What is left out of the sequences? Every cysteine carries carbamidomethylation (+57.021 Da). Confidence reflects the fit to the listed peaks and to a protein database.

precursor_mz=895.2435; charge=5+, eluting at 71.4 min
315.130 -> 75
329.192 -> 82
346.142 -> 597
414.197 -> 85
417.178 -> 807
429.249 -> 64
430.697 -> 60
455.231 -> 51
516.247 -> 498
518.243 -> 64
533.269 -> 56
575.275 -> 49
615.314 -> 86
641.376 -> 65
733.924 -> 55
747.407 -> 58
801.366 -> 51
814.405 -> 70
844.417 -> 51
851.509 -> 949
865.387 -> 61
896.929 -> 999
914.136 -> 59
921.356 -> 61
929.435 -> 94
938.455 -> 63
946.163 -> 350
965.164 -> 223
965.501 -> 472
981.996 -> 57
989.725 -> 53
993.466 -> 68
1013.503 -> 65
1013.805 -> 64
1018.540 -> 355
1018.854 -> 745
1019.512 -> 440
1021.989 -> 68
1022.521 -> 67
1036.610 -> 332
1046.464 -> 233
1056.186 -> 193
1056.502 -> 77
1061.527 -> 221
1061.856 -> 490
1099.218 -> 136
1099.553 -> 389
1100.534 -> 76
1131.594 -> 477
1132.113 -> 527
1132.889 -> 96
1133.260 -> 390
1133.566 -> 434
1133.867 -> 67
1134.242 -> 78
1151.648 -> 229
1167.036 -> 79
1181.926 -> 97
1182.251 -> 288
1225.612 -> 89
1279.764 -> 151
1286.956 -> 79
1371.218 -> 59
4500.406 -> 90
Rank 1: DMVAVVGEQFTLECGPPWGHPEPTVSWWKDGKPLALQPGR 90%
PTMs: only the fixed ones | Calculated mass: 4471.1882 Da | Precursor mass error: -1.6 ppm | Share of listed intensity explained: 57% | Bond coverage: 19 of 39 | Source protein: Roundabout homolog 4 (ROBO4, Q8WZ75) | Species: Homo sapiens | Stretches of unproven order: D1-V3, G7-E8, E13-C14, P16-H20, P21-E22, P23-W28, G31-K32, P33-L34, A35-Q37, P38-R40
Ions assigned:
m/z 315.130: int(GEQ)
m/z 329.192: y3
m/z 346.142: b3
m/z 414.197: int(VGEQ)
m/z 417.178: b4
m/z 516.247: b5
m/z 615.314: b6
m/z 641.376: y6
m/z 801.366: b8
m/z 851.509: y8
m/z 929.435: b9
m/z 946.163: y25 3+
m/z 965.164: y26 3+
m/z 965.501: y26 3+ iso1
m/z 1018.540: y18 2+
m/z 1036.610: y10
m/z 1061.527: y28 3+
m/z 1061.856: y28 3+ iso1
m/z 1099.218: y29 3+
m/z 1099.553: y29 3+ iso1
m/z 1131.594: y20 2+
m/z 1132.889: y30 3+
m/z 1151.648: y11
m/z 1181.926: y31 3+
m/z 1182.251: y31 3+ iso1
m/z 1279.764: y12

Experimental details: Origin (species): Homo sapiens. Sample conditions: material: urine; method: MStern blot, Q Exactive, 75 min gradient, DDA. The digest was prepared with trypsin. Fragmentation used: HCD.